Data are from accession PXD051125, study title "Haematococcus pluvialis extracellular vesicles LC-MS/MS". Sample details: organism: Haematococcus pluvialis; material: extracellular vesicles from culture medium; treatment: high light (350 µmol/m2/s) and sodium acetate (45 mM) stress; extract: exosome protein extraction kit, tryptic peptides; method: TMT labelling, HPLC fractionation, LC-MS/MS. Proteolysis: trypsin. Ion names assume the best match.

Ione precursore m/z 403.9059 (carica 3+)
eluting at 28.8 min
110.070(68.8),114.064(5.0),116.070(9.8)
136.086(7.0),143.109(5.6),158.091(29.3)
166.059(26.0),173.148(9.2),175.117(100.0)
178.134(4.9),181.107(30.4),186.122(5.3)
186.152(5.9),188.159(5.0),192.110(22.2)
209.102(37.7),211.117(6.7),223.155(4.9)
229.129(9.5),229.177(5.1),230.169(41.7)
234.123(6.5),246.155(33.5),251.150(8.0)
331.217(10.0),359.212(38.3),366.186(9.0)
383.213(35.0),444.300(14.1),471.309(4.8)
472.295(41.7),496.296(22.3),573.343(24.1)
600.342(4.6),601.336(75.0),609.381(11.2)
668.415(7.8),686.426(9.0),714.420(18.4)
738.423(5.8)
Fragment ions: 175.12 y1 +R | 246.16 y2 +A | 383.21 y3 +H | 192.11 y3^2 | 496.30 y4 +I | 609.38 y5 +L | 738.42 y6 +E | 359.21 b1 +(+229.16)-E | 472.30 b2 +I | 601.34 b3 +E | 714.42 b4 +L | 158.09 y1-NH3 | 229.13 y2-NH3 | 366.19 y3-NH3 | 331.22 a1 | 444.30 a2 | 573.34 a3 | 686.43 a4 | 181.11 internal-HA-CO | 209.10 internal-HA | 223.16 internal-IH-CO | 251.15 internal-IH | 110.07 Imm-H | 230.17 cleaved tag
ID: (+229.16)-EIELIHAR
Confidence: possible, 45%
Other contenders: (+229.16)-ELELIHAR (possible, 45%)
The sequence fits with Ile and with Leu.